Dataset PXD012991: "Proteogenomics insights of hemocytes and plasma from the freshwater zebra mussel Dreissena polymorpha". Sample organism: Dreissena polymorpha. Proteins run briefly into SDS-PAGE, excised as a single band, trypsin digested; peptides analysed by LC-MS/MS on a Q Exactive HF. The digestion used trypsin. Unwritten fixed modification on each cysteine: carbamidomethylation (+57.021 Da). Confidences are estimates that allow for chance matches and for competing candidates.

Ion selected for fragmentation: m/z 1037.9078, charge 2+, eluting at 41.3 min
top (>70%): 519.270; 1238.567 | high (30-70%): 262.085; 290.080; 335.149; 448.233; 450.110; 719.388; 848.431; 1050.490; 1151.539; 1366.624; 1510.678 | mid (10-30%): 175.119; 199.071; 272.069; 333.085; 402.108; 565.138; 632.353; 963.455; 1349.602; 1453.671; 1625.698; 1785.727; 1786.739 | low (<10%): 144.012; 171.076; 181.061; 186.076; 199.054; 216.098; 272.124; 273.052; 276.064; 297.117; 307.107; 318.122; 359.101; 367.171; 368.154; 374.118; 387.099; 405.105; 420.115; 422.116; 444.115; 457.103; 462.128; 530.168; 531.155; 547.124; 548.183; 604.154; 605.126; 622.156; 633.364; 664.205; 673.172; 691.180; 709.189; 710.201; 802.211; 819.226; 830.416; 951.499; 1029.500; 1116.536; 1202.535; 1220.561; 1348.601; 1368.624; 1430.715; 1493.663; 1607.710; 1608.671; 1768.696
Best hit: CECDGSQSTSDESIALCR (99%)
PTMs: only the fixed ones; Chemical formula: C77H127N25O36S3; Monoisotopic mass: 2073.8038 Da; Matched intensity: 83%; Cleavages seen: 16 of 17; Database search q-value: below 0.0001; Precursor neutral mass: 2073.801 Da
Fragment ions:
1238.57: y11+
519.27: y4+
1050.49: y9+
848.43: y7+
290.08: b2+
1151.54: y10+
335.15: y2+
1510.68: y14+
719.39: y6+
448.23: y3+
1366.62: y12+
450.11: b3+
262.09: a2+
1349.60: y12-NH3+
175.12: y1+
1625.70: y15+
963.46: y8+
632.35: y5+
333.09: int. CDG
565.14: b4+
1786.74: y16+ iso1
272.07: b2-H2O+
1785.73: y16+
276.06: int. CD
547.12: b4-H2O+
622.16: b5+
1220.56: y11-H2O+
1768.70: y16-NH3+
387.10: int. ECD-H2O
1493.66: y14-NH3+
691.18: b6-H2O+
422.12: a3+
216.10: int. SQ
420.12: int. CDGS
830.42: y7-H2O+
1608.67: y15-NH3+
604.15: b5-H2O+
709.19: b6+
318.12: y2-NH3+
462.13: int. ECDG
405.11: int. ECD